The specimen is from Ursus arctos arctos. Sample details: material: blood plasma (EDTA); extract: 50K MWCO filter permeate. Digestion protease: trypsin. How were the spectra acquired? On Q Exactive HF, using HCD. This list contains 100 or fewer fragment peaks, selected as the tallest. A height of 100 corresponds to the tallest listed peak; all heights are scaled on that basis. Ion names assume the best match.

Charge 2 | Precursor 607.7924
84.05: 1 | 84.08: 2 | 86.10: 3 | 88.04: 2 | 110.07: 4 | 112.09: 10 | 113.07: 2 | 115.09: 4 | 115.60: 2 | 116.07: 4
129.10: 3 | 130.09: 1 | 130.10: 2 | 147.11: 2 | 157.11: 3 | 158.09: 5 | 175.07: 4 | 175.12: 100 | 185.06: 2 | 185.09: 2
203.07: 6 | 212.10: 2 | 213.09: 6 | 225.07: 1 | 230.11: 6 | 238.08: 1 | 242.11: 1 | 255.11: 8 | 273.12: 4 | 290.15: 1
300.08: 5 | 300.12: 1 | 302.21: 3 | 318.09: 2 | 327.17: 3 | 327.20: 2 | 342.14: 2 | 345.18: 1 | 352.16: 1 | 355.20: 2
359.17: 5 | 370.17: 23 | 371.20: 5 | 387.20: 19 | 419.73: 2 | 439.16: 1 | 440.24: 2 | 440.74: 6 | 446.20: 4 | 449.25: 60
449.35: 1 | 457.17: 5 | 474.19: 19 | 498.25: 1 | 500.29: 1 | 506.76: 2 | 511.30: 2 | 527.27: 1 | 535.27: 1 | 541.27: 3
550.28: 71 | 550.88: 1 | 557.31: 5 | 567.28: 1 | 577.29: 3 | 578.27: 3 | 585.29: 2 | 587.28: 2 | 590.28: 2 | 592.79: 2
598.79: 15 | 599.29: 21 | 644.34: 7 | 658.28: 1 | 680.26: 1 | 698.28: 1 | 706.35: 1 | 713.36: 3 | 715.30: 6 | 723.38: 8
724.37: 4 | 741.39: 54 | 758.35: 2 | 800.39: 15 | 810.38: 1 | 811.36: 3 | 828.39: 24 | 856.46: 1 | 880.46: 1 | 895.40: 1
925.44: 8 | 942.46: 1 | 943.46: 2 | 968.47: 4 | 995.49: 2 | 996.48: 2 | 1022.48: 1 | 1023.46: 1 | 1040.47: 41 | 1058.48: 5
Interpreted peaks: y1 (175.12), y2 (290.15), y3 (387.20), y4 (500.29), y5 (557.31), y6 (644.34), y7 (741.39), y7^2+ (371.20), y8^2+ (449.25), y9^2+ (506.76), y10^2+ (550.28), b2 (203.07), b3 (318.09), b4 (474.19), b6 (658.28), b7 (715.30), b8 (828.39), b9 (925.44), b10 (1040.47), y1-H2O (157.11), y1-NH3 (158.09), y2-NH3 (273.12), y3-NH3 (370.17), y7-H2O (723.38), y8-NH3 (880.46), y8-H2O^2+ (440.24), y8-NH3^2+ (440.74), y9-NH3 (995.49), y9-NH3^2+ (498.25), y10-H2O^2+ (541.27), b2-H2O (185.06), b3-H2O (300.08), b4-NH3 (457.17), b7-NH3 (698.28), b8-H2O (810.38), b8-NH3 (811.36), a1 (88.04), a2 (175.07), a4 (446.20), a8 (800.39), parent-H2O^2+ (598.79), parent-NH3^2+ (599.29), internal-PS (185.09), internal-PD (213.09), internal-PSG (242.11), internal-PSGI (355.20), internal-SN(+0.98)R (359.17), internal-PSGIPD (567.28), immonium L/I (86.10), immonium R-NH3 (112.09)
Suggested sequence: DSN(+0.98)RPSGIPDR (0.99)
Mods: deamidation on N3 | Chemical formula: C48H79N17O20 | Calculated mass: 1213.5687 Da | Precursor mass error: +1.2 ppm | Intensity explained: 84% | Cleavages seen: 10 of 10 | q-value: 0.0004 | Precursor neutral mass: 1213.570 Da